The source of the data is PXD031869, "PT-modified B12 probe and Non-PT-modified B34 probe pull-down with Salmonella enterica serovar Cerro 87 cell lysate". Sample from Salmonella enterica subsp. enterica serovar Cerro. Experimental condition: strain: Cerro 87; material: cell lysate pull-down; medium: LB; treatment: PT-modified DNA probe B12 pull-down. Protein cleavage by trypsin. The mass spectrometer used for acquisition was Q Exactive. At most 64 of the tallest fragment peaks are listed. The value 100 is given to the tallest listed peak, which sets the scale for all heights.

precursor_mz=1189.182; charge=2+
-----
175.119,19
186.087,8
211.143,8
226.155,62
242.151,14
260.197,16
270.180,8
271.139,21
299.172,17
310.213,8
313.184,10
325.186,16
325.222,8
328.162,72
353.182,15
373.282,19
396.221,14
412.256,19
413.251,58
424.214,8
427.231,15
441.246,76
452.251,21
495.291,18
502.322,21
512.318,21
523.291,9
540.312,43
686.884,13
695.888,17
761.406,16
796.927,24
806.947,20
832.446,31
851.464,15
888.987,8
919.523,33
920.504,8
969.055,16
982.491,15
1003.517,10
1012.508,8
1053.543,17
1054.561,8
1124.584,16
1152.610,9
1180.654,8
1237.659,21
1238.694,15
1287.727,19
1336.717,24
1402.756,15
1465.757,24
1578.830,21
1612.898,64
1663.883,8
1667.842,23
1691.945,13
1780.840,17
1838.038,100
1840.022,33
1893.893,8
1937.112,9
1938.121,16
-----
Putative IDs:
1) AAQGIVPKPLDATQMAALVELLK 99%
Elemental formula: C107H185N27O31S; Calculated monoisotopic mass: 2376.3451 Da; Share of listed intensity explained: 66%; Bonds covered: 15 of 22; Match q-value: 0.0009; Order not fixed by the main ion series: A1-Q3, P7-K8, P9-L10, A12-Q14, L22-K23
Peak labels:
1838.038	y(17)
441.246	b(5)
328.162	b(4)
1612.898	y(15)
226.155	int PK
413.251	a(5)
540.312	b(6)
919.523	y(17) 2+
832.446	b(17) 2+
796.927	b(16) 2+
502.322	y(4)
512.318	a(6)
271.139	b(3)
806.947	y(15) 2+
1287.727	y(12)
373.282	y(3)
695.888	b(14) 2+
299.172	int QGI
260.197	y(2)
1938.121	y(18) isotope
761.406	b(15) 2+
969.055	y(18) 2+
1402.756	y(13)
686.884	b(14)-H2O 2+
523.291	b(6)-NH3
1937.112	y(18)
888.987	b(18) 2+
310.213	int IVP
1180.654	parent-NH3 2+
211.143	int PL
186.087	int QG
1663.883	b(17)
325.222	int VPK
424.214	b(5)-NH3
270.180	int GIV